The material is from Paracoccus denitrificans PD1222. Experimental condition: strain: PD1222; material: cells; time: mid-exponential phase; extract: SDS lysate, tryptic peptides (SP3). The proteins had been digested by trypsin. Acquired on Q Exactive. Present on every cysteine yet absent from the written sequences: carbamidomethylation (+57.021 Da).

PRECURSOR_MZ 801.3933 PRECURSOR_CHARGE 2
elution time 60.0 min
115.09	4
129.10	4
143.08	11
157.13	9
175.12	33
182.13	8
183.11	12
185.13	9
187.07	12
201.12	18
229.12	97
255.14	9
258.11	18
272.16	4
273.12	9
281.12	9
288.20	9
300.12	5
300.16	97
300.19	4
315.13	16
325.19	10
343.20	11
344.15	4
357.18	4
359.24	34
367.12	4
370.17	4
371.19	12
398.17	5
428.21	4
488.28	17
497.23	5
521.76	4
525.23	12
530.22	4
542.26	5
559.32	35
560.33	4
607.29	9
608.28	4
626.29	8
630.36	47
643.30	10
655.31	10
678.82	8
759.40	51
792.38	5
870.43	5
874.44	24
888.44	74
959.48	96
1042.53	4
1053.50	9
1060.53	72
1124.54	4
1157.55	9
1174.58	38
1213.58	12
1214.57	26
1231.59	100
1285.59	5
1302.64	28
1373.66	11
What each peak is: y1 +R 175.12 | y2 +L 288.20 | y3 +A 359.24 | y4 +E 488.28 | y5 +A 559.32 | y6 +A 630.36 | y7 +E 759.40 | y8 +E 888.44 | y9 +A 959.48 | y10 +T 1060.53 | y11 +N 1174.58 | y12 +G 1231.59 | y13 +A 1302.64 | y14 +A 1373.66 | b2 +LD 229.12 | b3 +A 300.16 | b4 +A 371.19 | b5 +G 428.21 | b6 +N 542.26 | b7 +T 643.30 | y8-H2O 870.43 | y10-H2O++ 521.76 | y11-NH3 1157.55 | y12-H2O 1213.58 | y12-NH3 1214.57 | y12-H2O++ 607.29 | y13-NH3 1285.59 | y14-NH3++ 678.82 | b6-NH3 525.23 | a2 201.12 | a3 272.16 | a4 343.20 | p-H2O++ 792.38 | int AA-CO 115.09 | int AA 143.08 | int AL-CO 157.13 | int AL 185.13 | int DA 187.07 | int DAA 258.11 | int GNT 273.12 | int DAAG 315.13
Likeliest peptide: LDAAGNTAEEAAEALR (0.99)
Elemental formula: C65H108N20O27 | Calculated mass: 1600.7693 Da | Precursor mass error: +1.7 ppm | Matched intensity: 87% | From protein: Chromosome partition protein Smc (smc, A1B5M8) | Position in protein: 383-398 | Species: Paracoccus denitrificans | Observed mass: 1600.772 Da | Order not fixed by the main ion series: L1-D2